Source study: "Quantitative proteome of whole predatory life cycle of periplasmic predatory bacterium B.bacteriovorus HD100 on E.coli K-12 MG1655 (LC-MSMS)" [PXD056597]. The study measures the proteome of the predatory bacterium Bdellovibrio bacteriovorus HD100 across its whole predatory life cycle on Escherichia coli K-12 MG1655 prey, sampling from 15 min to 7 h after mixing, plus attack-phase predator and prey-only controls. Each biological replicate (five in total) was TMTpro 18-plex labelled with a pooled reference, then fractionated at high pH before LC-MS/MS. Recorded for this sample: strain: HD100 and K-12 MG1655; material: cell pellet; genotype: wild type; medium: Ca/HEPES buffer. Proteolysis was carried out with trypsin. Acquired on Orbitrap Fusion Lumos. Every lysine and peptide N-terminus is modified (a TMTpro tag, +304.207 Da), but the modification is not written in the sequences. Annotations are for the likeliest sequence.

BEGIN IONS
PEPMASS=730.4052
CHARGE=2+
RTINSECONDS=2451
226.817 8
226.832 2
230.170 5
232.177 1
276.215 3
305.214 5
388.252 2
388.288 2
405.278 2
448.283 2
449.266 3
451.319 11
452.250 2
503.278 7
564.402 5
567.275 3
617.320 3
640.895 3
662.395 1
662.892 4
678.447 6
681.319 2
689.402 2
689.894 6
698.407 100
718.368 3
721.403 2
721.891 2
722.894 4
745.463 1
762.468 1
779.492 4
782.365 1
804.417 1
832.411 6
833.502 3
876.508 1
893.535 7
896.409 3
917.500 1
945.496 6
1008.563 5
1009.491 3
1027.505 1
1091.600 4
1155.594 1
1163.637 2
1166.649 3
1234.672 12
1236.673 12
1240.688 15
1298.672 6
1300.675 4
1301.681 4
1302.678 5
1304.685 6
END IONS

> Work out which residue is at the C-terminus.
The residue is lysine (K).

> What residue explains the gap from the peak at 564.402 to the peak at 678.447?
The distance between the peaks is 114.045, which fits the residue mass of asparagine (N), 114.043.

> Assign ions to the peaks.
451.32 [y1 +K]; 564.40 [y2 +L]; 678.45 [y3 +N]; 779.49 [y4 +T]; 893.54 [y5 +N]; 1008.56 [y6 +D]; 452.25 [b1 +M(+15.99)]; 567.28 [b2 +D]; 681.32 [b3 +N]; 782.37 [b4 +T]; 896.41 [b5 +N]; 1009.49 [b6 +L]; 762.47 [y4-NH3]; 876.51 [y5-NH3]; 503.28 [b2-CH4SO]; 617.32 [b3-CH4SO]; 718.37 [b4-CH4SO]; 832.41 [b5-CH4SO]; 945.50 [b6-CH4SO]; 698.41 [prec-CH4SO++]; 721.40 [prec-H2O++]; 721.89 [prec-NH3++]; 305.21 [tag ion]

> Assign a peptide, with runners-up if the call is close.
M(+15.99)DNTNLK
ID confidence: confident
Close rivals: none

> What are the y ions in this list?
y1, y2, y3, y4, y5 and y6.

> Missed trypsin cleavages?
Zero.

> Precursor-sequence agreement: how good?
Compared with the calculated m/z (730.4072), the error amounts to -2.7 ppm.

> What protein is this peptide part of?
Pyruvate dehydrogenase E1 component (ace, Q6MQR6), residues 1 to 7.